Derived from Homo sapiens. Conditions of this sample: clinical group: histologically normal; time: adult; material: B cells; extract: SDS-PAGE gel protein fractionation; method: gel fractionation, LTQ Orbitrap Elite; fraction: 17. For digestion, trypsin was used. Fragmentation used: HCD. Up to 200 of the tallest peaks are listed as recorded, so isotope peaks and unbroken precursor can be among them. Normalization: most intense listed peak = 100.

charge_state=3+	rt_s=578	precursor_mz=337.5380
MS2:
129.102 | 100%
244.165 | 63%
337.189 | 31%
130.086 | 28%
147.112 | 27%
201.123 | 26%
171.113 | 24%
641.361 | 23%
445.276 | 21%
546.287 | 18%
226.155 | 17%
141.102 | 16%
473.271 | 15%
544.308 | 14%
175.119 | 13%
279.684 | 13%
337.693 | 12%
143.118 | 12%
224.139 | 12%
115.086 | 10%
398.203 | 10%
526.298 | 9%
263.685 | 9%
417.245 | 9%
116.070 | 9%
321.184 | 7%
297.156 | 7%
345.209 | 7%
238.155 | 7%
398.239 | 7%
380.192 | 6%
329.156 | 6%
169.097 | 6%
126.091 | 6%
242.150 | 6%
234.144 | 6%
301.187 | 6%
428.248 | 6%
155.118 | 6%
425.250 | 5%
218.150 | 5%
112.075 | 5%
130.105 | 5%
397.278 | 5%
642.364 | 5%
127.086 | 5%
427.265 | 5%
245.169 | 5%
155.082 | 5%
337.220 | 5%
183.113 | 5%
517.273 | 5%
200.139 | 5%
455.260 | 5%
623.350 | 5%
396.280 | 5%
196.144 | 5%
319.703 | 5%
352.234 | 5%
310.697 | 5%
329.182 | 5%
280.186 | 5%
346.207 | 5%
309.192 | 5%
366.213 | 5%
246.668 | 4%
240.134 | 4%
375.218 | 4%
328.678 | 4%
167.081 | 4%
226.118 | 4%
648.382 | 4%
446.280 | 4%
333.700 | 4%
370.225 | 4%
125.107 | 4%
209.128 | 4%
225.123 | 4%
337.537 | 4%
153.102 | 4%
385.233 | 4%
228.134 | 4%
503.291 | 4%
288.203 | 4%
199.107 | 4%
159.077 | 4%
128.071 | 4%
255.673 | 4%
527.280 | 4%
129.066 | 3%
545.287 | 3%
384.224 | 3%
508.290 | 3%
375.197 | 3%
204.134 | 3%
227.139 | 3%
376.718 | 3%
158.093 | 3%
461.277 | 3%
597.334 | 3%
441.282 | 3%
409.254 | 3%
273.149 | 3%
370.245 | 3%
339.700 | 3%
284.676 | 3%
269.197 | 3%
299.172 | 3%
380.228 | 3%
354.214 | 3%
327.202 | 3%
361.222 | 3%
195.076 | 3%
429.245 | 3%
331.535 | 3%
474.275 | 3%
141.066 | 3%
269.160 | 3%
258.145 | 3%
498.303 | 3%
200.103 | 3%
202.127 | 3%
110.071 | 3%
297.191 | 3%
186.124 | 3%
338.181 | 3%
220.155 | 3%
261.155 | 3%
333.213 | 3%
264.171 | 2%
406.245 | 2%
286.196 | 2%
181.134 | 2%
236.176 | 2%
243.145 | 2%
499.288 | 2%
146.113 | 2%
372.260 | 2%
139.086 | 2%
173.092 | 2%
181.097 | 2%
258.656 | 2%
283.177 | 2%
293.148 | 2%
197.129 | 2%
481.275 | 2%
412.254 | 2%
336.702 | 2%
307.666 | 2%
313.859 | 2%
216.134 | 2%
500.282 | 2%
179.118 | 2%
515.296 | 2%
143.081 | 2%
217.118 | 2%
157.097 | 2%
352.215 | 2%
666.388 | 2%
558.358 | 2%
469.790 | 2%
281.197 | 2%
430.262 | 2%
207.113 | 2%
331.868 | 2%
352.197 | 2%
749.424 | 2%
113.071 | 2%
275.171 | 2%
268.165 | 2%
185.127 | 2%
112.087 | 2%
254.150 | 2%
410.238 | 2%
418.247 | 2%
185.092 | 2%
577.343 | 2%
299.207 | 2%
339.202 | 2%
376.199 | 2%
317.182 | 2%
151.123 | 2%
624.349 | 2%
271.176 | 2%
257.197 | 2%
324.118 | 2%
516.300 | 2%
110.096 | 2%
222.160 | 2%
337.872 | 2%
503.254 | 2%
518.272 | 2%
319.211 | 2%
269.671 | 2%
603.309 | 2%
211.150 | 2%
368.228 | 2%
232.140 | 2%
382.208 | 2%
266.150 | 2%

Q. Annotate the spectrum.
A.
| m/z | ion |
|---|---|
| 129.102 | y1-H2O |
| 130.086 | y1-NH3 |
| 130.105 | y1-H2O isotope |
| 147.112 | y1 |
| 200.103 | internal AGA |
| 224.139 | b2-H2O |
| 225.123 | b2-NH3 |
| 226.118 | internal PAG |
| 226.155 | y2-H2O |
| 227.139 | y2-NH3 |
| 228.134 | y5-H2O++ |
| 242.150 | b2 |
| 244.165 | y2 |
| 245.169 | y2 isotope |
| 261.155 | b5-NH3++ |
| 269.671 | b5++ |
| 297.156 | internal PAGA |
| 297.191 | internal KPA |
| 321.184 | y7++ |
| 327.202 | y3-H2O |
| 331.535 | precursor-H2O+++ |
| 331.868 | precursor-H2O+++ isotope |
| 333.700 | b7++ |
| 337.537 | precursor+++ |
| 337.872 | precursor+++ isotope |
| 345.209 | y3 |
| 352.234 | b3-H2O |
| 354.214 | internal KPAG |
| 370.245 | b3 |
| 375.218 | b8-H2O++ |
| 376.718 | y8-NH3++ |
| 384.224 | b8++ |
| 385.233 | y8++ |
| 398.203 | internal PAGAT |
| 398.239 | y4-H2O |
| 455.260 | y5-H2O |
| 473.271 | y5 |
| 474.275 | y5 isotope |
| 526.298 | y6-H2O |
| 527.280 | y6-NH3 |
| 544.308 | y6 |
| 577.343 | b6-H2O |
| 623.350 | y7-H2O |
| 624.349 | y7-H2O isotope |
| 641.361 | y7 |
| 642.364 | y7 isotope |
| 648.382 | b7-H2O |
| 666.388 | b7 |
| 749.424 | b8-H2O |

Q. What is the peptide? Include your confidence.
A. [+42.0106]-AKKPAGATPK
Probability: 0.99
Lower-ranked matches: none found

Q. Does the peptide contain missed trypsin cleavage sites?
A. 1, C-terminal to K2.

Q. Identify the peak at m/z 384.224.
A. The signal at m/z 384.224 is annotated b8++: the first 8 residues (AKKPAGAT), charge 2+.

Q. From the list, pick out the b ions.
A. b2, b3, b5, b7 and b8.

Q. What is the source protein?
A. Histone H1.5 (H1-5, P16401), residues 131 to 140.